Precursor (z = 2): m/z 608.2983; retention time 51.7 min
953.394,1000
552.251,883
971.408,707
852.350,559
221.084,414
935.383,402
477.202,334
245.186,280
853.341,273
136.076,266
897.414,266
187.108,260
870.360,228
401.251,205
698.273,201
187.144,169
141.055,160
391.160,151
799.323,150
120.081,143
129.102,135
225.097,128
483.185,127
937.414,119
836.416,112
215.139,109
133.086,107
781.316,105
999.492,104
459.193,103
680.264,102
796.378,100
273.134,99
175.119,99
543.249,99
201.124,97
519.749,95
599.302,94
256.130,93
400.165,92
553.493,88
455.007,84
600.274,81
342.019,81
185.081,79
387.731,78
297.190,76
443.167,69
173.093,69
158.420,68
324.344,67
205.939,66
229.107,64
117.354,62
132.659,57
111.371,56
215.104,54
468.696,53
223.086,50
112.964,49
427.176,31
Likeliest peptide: SHEESQTATLL, probability 0.99
Matched intensity: 45% | Bond coverage: 6 of 10 | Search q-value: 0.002 | Organism: Homo sapiens | Neutral mass: 1214.582 Da
Identified fragments: y2 245.19; b2 225.10; b4 483.19; b6 698.27; b7 799.32; b7++ 400.17; b8 870.36; b9 971.41; b6-H2O 680.26; b7-H2O 781.32; b7-H2O++ 391.16; b8-H2O 852.35; b8-NH3 853.34; b9-H2O 953.39; b9-H2O++ 477.20; int(TA) 173.09; int(TL-CO) 187.14; int(TL) 215.14

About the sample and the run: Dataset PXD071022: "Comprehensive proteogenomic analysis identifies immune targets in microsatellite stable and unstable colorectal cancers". The biological source of the sample is Homo sapiens. Sample details: material: primary tumor tissue (colon); clinical group: colorectal adenocarcinoma; extract: HLA class I peptides (W6/32 immunoprecipitation). No protease digestion was performed before the peptides were measured. Which instrument? Orbitrap Ascend.